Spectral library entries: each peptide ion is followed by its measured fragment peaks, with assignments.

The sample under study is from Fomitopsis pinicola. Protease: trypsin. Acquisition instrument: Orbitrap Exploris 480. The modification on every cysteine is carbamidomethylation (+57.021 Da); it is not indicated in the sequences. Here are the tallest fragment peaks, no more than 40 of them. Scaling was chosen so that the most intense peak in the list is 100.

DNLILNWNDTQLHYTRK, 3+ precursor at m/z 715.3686
120.081: 11
129.102: 6 y1-H2O
136.076: 41 imm Y
157.097: 7
159.092: 7 imm W
178.051: 6
185.056: 7
226.550: 100
226.576: 5
228.134: 7 internal NL
230.077: 69 b2
258.144: 5
315.166: 8 a3
343.162: 27 b3
404.266: 6 y3
411.224: 5
456.245: 7 b4
462.258: 9
472.254: 13
567.325: 10 y4
652.341: 9
670.350: 8
689.379: 6
704.383: 7 y5
722.865: 6
731.365: 6 y11^2
731.873: 10 y11^2 13C
771.874: 6
779.885: 5 y12-NH3^2
788.392: 16 y12^2
805.417: 8
817.466: 9 y6
833.416: 12
836.413: 6 y13-NH3^2
844.930: 14 y13^2
901.479: 5 y14^2
1046.577: 11 y8
1058.536: 5
1161.592: 7 y9
1275.633: 10 y10
Match probability: 0.99

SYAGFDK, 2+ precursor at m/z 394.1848
120.081: 26 imm F
121.632: 8
129.053: 29
129.102: 23 y1-H2O
130.087: 9 y1-NH3
136.076: 27 imm Y
147.113: 28 y1
149.023: 11
158.963: 7
159.112: 7
174.055: 7
175.119: 19
178.086: 8
187.144: 19
206.937: 7
208.954: 9
223.108: 100 a2
226.558: 100
232.139: 7
235.977: 7
251.105: 10 b2
262.140: 25 y2
273.035: 7
294.865: 7
298.922: 18
299.872: 8
300.872: 22
317.877: 10
318.882: 12
372.262: 10
411.850: 21
412.860: 12
466.230: 12 y4
537.268: 29 y5
575.312: 8
Match probability: 0.95

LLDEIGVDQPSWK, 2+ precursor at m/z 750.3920
120.081: 13
129.102: 14 y1-H2O
136.076: 12
159.092: 9 imm W
175.120: 15
181.061: 10
199.181: 35 a2
200.103: 49
204.132: 11
213.089: 11
226.538: 100
226.570: 37
227.175: 18 b2
245.076: 17
296.124: 9
313.187: 21
314.135: 13
342.202: 15 b3
358.162: 14 internal LDE
374.239: 9
427.229: 13
443.248: 9
444.258: 19
517.278: 25 y4
558.297: 13
613.313: 10
628.311: 13 y5-NH3
667.353: 13
690.343: 10
699.351: 16
705.368: 25
760.353: 12
832.433: 11
916.452: 26 y8
1029.536: 12 y9
1077.514: 28
1154.521: 16
1168.494: 17
1170.512: 11
1190.598: 24
Match probability: 0.99